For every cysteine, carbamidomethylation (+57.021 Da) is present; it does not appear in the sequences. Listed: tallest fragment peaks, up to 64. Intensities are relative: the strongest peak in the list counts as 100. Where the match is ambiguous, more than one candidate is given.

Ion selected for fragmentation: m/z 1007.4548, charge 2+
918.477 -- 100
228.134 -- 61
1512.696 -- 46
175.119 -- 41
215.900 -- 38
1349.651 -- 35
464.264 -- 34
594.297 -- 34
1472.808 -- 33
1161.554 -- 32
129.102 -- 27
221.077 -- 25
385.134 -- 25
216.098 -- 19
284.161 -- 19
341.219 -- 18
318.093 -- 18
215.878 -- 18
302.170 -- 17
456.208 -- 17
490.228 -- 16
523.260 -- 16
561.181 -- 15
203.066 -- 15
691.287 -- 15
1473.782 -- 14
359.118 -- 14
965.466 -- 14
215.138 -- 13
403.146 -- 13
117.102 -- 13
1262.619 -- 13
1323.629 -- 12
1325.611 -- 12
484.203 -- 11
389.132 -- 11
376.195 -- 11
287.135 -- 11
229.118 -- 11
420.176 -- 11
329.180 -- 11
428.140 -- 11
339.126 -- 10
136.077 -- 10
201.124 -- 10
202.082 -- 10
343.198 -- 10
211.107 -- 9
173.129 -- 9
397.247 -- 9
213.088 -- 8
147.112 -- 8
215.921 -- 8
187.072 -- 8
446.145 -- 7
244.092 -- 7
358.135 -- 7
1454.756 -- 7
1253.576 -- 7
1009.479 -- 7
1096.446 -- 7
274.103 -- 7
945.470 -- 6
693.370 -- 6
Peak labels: Imm-Y = 136.077 | y1 = 175.119 | b2-18 = 213.088 | TGD internal = 274.103 | y3 = 376.195 | b4-18 = 385.134 | b4 = 403.146 | b5-18 = 484.203 | y4 = 523.260 | y5 = 594.297 | y6 = 693.370 | y8 = 918.477 | b10 = 1096.446 | y10 = 1161.554 | y11 = 1262.619 | y12 = 1349.651 | y13 = 1512.696
Rank 1: ETGDVYSTNEPQVAFNSR (0.90)
Chemical formula: C85H128N24O33
Mass error: -6.2 ppm
Explained intensity: 37%
Backbone bonds with an ion: 11 of 17
Protein's organism: Brachypodium distachyon
Stretches of unproven order: E1-D4, N9-E10, P11-Q12, N16-S17

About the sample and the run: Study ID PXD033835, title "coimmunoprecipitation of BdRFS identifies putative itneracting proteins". The analysed material came from Brachypodium distachyon. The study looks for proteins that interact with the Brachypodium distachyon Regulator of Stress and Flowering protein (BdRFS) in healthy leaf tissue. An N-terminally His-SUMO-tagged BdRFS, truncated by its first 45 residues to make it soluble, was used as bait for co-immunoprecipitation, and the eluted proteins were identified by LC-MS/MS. The sample: material: leaf; health: healthy; extract: co-immunoprecipitation eluate, in-gel trypsin digest. Digestion: trypsin. Instrument = Q Exactive HF. Processing: isotope clusters collapsed and converted to charge 1; other peaks left as measured.